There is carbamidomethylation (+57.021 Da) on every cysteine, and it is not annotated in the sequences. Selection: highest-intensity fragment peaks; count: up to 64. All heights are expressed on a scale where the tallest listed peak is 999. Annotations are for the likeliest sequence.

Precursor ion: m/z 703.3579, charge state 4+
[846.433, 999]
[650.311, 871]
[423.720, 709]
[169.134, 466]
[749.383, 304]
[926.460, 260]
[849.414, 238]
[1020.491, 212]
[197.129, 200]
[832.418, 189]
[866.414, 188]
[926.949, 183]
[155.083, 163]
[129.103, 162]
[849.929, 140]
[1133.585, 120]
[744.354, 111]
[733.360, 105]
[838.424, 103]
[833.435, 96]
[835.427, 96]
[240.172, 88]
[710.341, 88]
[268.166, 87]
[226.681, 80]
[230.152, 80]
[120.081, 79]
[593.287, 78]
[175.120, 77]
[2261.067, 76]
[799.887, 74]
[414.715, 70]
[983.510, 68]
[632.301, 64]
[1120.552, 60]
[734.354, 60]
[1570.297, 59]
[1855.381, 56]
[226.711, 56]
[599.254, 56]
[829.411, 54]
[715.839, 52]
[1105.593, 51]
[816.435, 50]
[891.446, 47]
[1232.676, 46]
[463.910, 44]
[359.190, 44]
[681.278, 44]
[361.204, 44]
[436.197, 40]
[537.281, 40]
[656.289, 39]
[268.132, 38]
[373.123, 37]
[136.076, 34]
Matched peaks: 175.120: y1, 361.204: y2, 593.287: y4, 650.311: y5, 749.383: y6, 846.433: y7, 423.720: y7 2+, 230.152: b2, 359.190: b3, 733.360: b6, 832.418: b7, 715.839: b12 2+, 744.354: b13 2+, 849.414: b15 2+, 926.460: b17 2+, 632.301: y5-H2O, 829.411: y7-NH3, 414.715: y7-H2O 2+, 155.083: internal GP, 169.134: internal VP-CO, 197.129: internal VP, 268.166: internal GPI, 436.197: internal PSNH, 136.076: imm(Y)
Plausible peptides:
1. TKECTIVPSNHYGPIPGIPVGTMWR | 0.99
Calculated monoisotopic mass: 2809.4044 Da; Precursor error: -0.7 ppm; Share of listed intensity explained: 67%; Bond coverage: 14 of 24; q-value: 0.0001; Organism: Homo sapiens

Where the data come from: Organism(s): Homo sapiens. The sample: strain: HEK293T; material: nuclear extract; extract: pull-down with biotinylated G4-containing core promoter DNA; treatment: vehicle (DMSO). Cleavage enzyme: trypsin. Tandem mass spectra were obtained on Orbitrap Exploris 480 by means of HCD fragmentation.